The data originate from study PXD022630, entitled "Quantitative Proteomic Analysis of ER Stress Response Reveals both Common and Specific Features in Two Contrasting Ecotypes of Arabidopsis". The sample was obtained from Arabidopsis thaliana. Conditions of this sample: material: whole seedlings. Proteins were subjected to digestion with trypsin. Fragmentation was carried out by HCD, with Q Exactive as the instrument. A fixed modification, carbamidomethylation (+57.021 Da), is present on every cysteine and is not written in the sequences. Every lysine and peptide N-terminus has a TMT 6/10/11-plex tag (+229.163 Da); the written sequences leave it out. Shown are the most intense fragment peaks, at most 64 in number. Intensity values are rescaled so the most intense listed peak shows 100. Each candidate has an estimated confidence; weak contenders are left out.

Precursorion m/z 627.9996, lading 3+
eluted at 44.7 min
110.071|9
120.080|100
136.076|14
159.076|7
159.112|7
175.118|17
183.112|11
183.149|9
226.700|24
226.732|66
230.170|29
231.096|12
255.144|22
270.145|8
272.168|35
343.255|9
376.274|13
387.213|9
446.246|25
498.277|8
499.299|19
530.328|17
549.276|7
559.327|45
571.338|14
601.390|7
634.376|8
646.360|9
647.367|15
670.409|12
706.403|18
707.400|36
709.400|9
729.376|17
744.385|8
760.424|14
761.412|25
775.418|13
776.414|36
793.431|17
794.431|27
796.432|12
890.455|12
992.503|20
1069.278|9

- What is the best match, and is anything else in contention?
  SELFSVTENFLNPR
Est. probability: 99%

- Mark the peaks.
  120.080 [Imm-F]; 559.327 [b3]; 272.168 [y2]; 230.170 [whole tag]; 446.246 [b2]; 255.144 [y2-17]; 499.299 [y4]; 706.403 [b4]; 793.431 [b5]; 175.118 [y1]; 760.424 [y6]; 775.418 [b5-18]; 646.360 [y5]

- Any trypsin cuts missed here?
  No missed cleavages.